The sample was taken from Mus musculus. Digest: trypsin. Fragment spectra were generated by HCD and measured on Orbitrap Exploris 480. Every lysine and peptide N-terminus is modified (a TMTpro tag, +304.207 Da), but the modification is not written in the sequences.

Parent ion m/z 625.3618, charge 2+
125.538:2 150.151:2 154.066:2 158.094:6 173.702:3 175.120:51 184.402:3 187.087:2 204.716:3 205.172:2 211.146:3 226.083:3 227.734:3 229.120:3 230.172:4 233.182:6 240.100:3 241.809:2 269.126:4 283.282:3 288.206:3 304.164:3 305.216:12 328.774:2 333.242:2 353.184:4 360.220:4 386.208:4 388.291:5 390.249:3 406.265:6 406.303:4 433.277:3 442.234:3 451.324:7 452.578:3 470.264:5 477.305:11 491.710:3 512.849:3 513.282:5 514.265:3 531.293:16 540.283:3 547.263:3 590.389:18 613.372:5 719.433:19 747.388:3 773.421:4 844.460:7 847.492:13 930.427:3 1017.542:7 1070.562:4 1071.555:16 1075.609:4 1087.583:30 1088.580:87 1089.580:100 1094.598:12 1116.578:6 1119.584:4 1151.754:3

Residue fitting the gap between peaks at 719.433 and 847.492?
Peak-to-peak difference 128.059; matches glutamine (Q), residue mass 128.059.

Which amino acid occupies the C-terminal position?
It is arginine (R).

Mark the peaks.
175.120: y(1) +R; 304.164: y(2) +E; 531.293: y(4) +QV; 773.421: y(6) +LE; 844.460: y(7) +A; 406.265: b(1) +T; 477.305: b(2) +A; 590.389: b(3) +L; 719.433: b(4) +E; 847.492: b(5) +Q; 1075.609: b(7) +VE; 158.094: y(1)-NH3; 386.208: y(3)-NH3; 513.282: y(4)-H2O; 514.265: y(4)-NH3; 442.234: ALEQ internal; 470.264: LEQV internal; 305.216: cleaved tag

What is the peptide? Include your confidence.
TALEQVER
Posterior probability: 99%
Lower-ranked matches: none

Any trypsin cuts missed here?
None.

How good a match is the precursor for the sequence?
Theoretical m/z = 625.3572, thus error = +7.3 ppm.

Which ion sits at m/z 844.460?
The m/z 844.460 peak is y(7), meaning the last 7 residues (ALEQVER), charge 1+.